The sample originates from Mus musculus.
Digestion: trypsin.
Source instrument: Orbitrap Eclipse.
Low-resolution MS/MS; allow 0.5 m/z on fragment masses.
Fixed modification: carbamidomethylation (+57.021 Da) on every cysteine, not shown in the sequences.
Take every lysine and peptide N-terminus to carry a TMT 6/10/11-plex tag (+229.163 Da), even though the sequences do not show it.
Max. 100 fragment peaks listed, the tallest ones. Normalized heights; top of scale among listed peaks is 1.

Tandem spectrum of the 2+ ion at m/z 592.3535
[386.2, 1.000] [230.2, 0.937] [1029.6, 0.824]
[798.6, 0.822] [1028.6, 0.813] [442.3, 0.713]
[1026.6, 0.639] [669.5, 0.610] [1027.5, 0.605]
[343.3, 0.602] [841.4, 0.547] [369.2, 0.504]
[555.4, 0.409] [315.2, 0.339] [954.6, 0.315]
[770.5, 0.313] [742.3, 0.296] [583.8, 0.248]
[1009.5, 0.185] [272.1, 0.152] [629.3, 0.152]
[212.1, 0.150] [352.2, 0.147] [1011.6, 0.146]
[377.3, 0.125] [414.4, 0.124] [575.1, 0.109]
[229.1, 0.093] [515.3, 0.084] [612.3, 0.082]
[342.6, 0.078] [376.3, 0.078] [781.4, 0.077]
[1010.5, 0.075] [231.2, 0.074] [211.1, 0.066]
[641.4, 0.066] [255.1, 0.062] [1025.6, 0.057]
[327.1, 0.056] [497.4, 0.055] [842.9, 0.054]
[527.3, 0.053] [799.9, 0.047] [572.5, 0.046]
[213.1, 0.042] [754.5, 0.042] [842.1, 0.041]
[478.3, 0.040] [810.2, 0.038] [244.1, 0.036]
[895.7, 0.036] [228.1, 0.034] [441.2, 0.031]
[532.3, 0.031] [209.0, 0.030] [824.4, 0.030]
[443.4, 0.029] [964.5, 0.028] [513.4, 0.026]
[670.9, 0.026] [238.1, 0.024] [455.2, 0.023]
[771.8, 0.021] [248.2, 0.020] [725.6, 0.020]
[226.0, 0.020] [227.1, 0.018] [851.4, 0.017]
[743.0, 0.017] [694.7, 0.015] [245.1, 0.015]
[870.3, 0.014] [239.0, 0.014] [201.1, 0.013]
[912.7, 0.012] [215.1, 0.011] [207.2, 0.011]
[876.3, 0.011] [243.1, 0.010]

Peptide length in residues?
Number of residues: 8.

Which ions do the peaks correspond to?
y3 = 386.2, y4 = 515.3, y5 = 629.3, y6 = 742.3, y7 = 841.4, b1 = 343.3, b2 = 442.3, b3 = 555.4, b4 = 669.5, b5 = 798.6, b6 = 895.7, b7 = 1009.5, y2-NH3 = 272.1, y3-NH3 = 369.2, y5-NH3 = 612.3, y7-NH3 = 824.4, b5-NH3 = 781.4, a1 = 315.2, a2 = 414.4, b2 13C = 443.4, b7 13C = 1010.5

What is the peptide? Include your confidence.
LVINEPNR
Conf.: near certain, 99%